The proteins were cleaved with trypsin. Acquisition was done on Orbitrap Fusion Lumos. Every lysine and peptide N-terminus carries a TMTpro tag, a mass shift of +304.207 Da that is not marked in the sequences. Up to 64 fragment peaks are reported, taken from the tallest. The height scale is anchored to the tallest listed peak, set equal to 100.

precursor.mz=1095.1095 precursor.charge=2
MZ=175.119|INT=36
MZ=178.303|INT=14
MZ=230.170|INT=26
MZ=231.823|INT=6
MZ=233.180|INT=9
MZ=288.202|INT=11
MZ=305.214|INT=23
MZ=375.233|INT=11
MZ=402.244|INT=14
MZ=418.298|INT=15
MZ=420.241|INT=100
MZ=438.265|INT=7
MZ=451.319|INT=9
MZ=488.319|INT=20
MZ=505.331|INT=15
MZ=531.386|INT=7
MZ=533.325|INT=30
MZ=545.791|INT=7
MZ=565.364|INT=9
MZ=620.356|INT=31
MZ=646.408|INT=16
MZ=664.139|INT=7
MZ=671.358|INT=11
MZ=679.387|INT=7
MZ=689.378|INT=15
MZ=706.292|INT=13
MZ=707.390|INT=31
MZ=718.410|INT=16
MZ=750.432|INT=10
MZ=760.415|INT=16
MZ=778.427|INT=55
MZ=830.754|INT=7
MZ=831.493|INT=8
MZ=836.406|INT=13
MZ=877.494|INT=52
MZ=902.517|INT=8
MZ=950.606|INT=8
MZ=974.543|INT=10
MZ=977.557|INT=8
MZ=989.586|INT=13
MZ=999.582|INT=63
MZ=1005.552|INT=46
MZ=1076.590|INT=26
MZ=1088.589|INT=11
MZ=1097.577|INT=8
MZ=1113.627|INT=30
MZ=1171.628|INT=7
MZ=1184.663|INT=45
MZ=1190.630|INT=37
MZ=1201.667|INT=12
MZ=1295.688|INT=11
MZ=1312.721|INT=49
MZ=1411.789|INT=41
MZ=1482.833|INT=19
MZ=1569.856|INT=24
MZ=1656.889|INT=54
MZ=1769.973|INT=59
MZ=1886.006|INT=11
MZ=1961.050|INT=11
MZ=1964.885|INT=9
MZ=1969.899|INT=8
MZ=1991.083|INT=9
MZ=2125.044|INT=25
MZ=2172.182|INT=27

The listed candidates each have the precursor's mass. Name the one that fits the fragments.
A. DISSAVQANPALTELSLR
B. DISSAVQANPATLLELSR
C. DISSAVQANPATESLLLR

Answer: A

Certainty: very strong, 99%
Explained peaks: 420.241 b1, 999.582 y9, 1769.973 y17, 778.427 b5, 1656.889 y16, 877.494 b6, 1312.721 y12, 1005.552 b7, 1184.663 y11, 1411.789 y13, 1190.630 b9, 175.119 y1, 620.356 b3, 707.390 b4, 533.325 b2, 1113.627 y10, 1076.590 b8, 1569.856 y15, 305.214 whole tag, 488.319 y4, 1482.833 y14, 760.415 b5-18, 718.410 y6, 689.378 b4-18, 505.331 a2, 375.233 y3, 288.202 y2, 1295.688 y12-17, 750.432 a5, 831.493 y7, 977.557 a7